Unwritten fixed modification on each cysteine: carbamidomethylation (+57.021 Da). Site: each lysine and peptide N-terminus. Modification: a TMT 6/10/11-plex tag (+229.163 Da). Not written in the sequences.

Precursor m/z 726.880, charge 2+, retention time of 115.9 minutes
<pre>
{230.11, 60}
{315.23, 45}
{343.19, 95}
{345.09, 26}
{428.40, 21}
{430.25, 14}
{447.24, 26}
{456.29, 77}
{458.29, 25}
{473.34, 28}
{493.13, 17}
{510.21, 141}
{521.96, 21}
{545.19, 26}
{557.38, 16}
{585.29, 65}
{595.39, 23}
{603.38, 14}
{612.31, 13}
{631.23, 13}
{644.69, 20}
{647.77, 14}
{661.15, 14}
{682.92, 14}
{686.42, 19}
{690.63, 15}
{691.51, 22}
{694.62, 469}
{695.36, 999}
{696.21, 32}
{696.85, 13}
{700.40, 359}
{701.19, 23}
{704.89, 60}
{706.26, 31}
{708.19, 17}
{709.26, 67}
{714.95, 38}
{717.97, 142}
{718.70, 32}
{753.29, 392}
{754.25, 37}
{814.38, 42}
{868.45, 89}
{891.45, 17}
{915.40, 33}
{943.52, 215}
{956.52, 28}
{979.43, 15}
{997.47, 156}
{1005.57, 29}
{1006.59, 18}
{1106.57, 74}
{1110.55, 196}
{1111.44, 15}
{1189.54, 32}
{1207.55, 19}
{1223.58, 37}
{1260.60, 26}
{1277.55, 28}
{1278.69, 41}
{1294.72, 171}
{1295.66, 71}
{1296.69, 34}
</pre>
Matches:
- LIEDNEYTAR [likely, 70%]
- IIEDNEYTAR [unlikely, 25%]
These differ only by I and L, which have the same mass.
Neutral mass: 1451.745 Da
Ion assignments, assuming the first: y_4+ 510.21; y_6+ 753.29; y_7+ 868.45; y_8+ 997.47; y_9+ 1110.55; b_1+ 343.19; b_2+ 456.29; b_3+ 585.29; b_4+ 700.40; b_5+ 814.38; b_6+ 943.52; b_7+ 1106.57; b_8+ 1207.55; b_9+ 1278.69; b_8-H2O+ 1189.54; b_9-H2O+ 1260.60; a_1+ 315.23; a_2+ 428.40; a_6+ 915.40; parent-H2O++ 717.97; y_6+ M+1 754.25; y_9+ M+1 1111.44

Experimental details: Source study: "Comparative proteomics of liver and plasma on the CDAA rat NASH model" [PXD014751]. Source species: Rattus norvegicus. Sample details: strain: Han Wistar (RjHan:WI); time: 12 weeks on diet; diet: CDAA and CSAA animals mixed in one TMT plex. Protease: trypsin. The peptide ions were fragmented by CID; the mass spectrometer was Orbitrap Fusion Lumos. Expect fragment mass errors of up to 0.5 m/z.